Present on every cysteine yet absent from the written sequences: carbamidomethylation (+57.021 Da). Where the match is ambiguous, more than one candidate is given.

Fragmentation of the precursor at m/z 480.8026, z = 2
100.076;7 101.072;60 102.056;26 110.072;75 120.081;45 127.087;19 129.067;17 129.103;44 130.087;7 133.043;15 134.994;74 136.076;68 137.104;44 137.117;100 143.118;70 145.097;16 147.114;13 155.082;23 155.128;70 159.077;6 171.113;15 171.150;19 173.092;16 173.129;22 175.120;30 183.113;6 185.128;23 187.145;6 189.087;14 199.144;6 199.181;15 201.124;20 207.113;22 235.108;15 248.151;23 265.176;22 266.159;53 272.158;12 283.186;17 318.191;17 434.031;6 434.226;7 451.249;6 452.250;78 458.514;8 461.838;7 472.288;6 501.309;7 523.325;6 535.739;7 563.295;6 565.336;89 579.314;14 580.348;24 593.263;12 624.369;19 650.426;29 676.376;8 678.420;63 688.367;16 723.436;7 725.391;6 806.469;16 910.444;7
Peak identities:
- 101.072: immonium Q
- 137.117: y_1-H2O
- 155.128: y_1
- 265.176: y_2-H2O
- 266.159: y_2-NH3
- 283.186: y_2
- 452.250: b_4
- 472.288: precursor-NH3^2
- 565.336: b_5
- 624.369: y_5
- 650.426: a_6
- 678.420: b_6
- 723.436: y_6
- 806.469: b_7
First choice: R(+10.01)AVDLIQK(+8.01)
Certainty: confident, 99%
Other possibilities: none
Elemental formula: C29[13C]12H75N7[15N]6O12
Monoisotopic mass: 959.5883 Da
Precursor mass error: +2.5 ppm
Explained intensity: 39%
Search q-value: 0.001
Source protein: Flap endonuclease 1 (FEN1, P39748)
Observed mass: 959.591 Da

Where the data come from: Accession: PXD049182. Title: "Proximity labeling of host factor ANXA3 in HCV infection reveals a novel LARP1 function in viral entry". The sample was digested using trypsin. Spectra from Q Exactive, fragmentation method HCD.